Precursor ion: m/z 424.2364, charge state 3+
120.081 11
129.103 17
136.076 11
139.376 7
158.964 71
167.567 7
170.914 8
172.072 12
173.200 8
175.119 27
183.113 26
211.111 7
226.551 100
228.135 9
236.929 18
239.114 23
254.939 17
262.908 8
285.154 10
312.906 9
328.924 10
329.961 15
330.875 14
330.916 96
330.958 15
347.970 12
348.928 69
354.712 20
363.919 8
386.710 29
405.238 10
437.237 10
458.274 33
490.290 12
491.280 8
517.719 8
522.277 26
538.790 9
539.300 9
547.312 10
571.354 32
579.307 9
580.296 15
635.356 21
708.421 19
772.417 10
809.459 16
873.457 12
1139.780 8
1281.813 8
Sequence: LNGITHITVM[Oxidation]R, probability 99%
Theoretical neutral mass: 1269.6863 Da
Error: +0.8 ppm
Explained intensity: 32%
Bond coverage: 8 of 10
Precursor neutral mass: 1269.687 Da
Residues the ladder does not order: T8-M10
Fragment assignments: y1 (175.119); y4 (522.277); y5 (635.356); y6 (772.417); y6(2+) (386.710); y7 (873.457); y7(2+) (437.237); y10(2+) (579.307); b2 (228.135); b3 (285.154); y4-64 (458.274); y5-64 (571.354); y6-64 (708.421); y6-64(2+) (354.712); y7-64 (809.459); y7-64(2+) (405.238); y10-64(2+) (547.312); b2-17 (211.111)

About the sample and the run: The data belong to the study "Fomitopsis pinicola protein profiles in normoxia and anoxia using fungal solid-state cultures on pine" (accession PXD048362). The sample analysed here came from Fomitopsis pinicola. Proteins were cut into peptides with trypsin. Acquisition was done on Orbitrap Exploris 480.